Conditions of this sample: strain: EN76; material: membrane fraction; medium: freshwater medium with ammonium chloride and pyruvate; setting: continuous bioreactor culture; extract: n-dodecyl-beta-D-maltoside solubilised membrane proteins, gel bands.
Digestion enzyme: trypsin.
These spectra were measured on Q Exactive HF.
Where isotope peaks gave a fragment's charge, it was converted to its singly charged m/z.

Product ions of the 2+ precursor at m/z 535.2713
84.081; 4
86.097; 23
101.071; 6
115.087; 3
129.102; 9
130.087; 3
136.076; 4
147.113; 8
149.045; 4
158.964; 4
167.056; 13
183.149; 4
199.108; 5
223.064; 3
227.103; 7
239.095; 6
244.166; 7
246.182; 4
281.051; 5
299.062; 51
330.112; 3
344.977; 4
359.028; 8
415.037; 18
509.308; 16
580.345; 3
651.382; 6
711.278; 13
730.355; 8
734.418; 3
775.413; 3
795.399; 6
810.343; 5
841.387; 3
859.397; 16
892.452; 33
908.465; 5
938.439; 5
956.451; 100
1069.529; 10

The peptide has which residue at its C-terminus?
Lysine [K].

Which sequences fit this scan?
IPEEM(ox)AHVK
P(correct): 0.99

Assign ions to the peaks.
84.081 = immonium K-NH3; 86.097 = immonium L/I; 129.102 = y1-H2O; 130.087 = y1-NH3; 147.113 = y1; 183.149 = a2; 246.182 = y2; 711.278 = PEEM(ox)AH internal; 730.355 = y6; 795.399 = y7-CH4SO; 841.387 = y7-H2O; 859.397 = y7; 892.452 = y8-CH4SO; 938.439 = y8-H2O; 956.451 = y8; 1069.529 = precursor

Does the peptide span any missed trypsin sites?
None.

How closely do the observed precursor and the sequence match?
Error +0.6 ppm vs. calculated m/z 535.2710.

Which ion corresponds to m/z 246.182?
The peak at m/z 246.182 comes from y2, that is, the last 2 residues (VK), charge 1+.